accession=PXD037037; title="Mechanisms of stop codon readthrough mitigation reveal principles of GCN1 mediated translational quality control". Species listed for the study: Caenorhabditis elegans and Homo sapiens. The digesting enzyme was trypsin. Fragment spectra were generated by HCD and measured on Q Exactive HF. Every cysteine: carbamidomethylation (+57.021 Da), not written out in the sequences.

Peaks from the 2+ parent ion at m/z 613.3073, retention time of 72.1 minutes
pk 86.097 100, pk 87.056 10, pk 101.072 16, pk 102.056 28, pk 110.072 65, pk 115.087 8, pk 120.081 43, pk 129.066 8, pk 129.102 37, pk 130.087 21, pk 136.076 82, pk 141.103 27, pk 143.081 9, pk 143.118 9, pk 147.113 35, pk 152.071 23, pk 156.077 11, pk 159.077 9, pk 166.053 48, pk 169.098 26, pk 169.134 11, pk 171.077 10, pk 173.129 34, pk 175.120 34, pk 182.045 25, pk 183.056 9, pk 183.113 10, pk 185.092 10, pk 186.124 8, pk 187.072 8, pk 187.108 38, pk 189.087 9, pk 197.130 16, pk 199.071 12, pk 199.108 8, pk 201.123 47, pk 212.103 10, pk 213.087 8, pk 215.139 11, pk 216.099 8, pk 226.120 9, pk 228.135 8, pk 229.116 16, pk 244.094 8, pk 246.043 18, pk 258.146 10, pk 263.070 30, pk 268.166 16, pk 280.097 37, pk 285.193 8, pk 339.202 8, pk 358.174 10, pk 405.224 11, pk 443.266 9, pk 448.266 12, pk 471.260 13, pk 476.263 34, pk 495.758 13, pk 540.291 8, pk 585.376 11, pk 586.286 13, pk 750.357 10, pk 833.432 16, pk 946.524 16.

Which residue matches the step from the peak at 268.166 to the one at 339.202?
The difference is 71.036, which corresponds to alanine (A), residue mass 71.037.

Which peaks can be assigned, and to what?
166.053 -> y1 +M[Oxidation] | 280.097 -> y2 +N | 750.357 -> y6 | 169.098 -> b2 +AP | 268.166 -> b3 +V | 339.202 -> b4 +A | 476.263 -> b5 +H | 833.432 -> b8 +PPY | 946.524 -> b9 +I | 102.056 -> y1-CH4SO | 216.099 -> y2-CH4SO | 263.070 -> y2-NH3 | 141.103 -> a2 | 448.266 -> a5 | 358.174 -> int PPY | 405.224 -> int PVAH | 471.260 -> int PPYI | 86.097 -> imm(L/I) | 87.056 -> imm(N) | 110.072 -> imm(H) | 136.076 -> imm(Y)

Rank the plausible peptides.
* APVAHPPYINM[Oxidation] (0.99)

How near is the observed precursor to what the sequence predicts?
The theoretical m/z is 613.3053, which gives an error of +3.2 ppm.

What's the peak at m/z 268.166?
At m/z 268.166 the ion is b3, which denotes the first 3 residues (APV), charge 1+.